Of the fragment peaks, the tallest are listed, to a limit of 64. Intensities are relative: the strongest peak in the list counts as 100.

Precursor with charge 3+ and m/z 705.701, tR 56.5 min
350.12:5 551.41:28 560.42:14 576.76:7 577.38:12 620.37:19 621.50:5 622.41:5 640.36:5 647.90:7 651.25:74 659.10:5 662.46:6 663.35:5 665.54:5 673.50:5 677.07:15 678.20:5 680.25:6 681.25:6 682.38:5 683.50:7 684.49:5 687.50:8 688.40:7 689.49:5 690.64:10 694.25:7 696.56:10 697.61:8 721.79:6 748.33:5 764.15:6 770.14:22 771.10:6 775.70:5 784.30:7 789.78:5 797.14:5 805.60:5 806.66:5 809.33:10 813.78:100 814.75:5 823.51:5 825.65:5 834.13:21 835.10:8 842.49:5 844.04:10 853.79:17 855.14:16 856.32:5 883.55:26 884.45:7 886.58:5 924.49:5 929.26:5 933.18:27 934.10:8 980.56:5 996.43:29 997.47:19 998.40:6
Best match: SYVVQWLSRPDPDSPIQK
How sure: 99%
Modifications: none; Molecular formula: C96H147N25O29; Share of listed intensity explained: 33%; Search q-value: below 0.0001; Protein: A disintegrin and metalloproteinase with thrombospondin motifs 2 (Adamts2, Q8C9W3); Protein positions: 1040-1057; Neutral mass: 2114.081 Da; Order not fixed by the main ion series: S1-Y2, W6-L7, S8-R9, P10-P12, D13-K18
Fragment ions:
ion	m/z
y9	996.43
b9-H2O²⁺	551.41
y16²⁺	933.18
y15²⁺	883.55
y13²⁺	770.14
y14²⁺	834.13
y11²⁺	620.37
y9 13C	997.47
y12²⁺ or y17³⁺	677.07
b9²⁺ or b5-NH3	560.42
b5	577.38
y6	687.50
b3	350.12

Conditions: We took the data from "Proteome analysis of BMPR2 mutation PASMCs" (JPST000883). The sample was prepared from Mus musculus. Sample conditions: material: pulmonary artery smooth muscle cells; genotype: BMPR2 mutant, PERK conditional knockout; treatment: hypoxia. Proteins were digested with trypsin. Spectrometer: Orbitrap Fusion ETD. Fragment masses are of low resolution, good to about 0.5 m/z.